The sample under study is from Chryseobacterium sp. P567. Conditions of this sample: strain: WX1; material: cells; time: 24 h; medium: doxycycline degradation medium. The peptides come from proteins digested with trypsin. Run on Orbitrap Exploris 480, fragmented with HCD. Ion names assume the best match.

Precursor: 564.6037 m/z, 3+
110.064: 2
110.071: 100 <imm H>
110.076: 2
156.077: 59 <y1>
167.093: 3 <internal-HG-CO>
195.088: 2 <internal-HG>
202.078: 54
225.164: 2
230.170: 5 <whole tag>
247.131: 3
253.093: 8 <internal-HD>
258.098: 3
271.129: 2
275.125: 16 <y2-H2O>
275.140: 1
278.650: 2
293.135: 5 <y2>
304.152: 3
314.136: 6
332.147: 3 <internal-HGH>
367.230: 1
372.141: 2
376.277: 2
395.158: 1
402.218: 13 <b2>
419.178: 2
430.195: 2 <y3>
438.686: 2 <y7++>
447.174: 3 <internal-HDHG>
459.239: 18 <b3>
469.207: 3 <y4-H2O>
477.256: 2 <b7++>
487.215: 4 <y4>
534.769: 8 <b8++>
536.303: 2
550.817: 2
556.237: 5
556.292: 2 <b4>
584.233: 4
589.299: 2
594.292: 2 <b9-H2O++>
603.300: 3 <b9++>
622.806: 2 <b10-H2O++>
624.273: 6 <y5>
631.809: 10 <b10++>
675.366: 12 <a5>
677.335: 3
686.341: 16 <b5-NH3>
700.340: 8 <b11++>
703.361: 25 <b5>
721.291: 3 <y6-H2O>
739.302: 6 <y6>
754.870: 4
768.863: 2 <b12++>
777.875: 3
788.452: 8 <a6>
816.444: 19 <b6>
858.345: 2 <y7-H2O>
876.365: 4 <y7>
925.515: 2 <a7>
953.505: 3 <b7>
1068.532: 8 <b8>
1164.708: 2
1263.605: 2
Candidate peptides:
1. [+229.1629]-GN[+0.9840]GPFIHDHGHHH [50%]
2. [+229.1629]-GN[+0.9840]GPFLHDHGHHH [50%]
Mass alone cannot separate the I and L versions.
Measured neutral mass: 1690.789 Da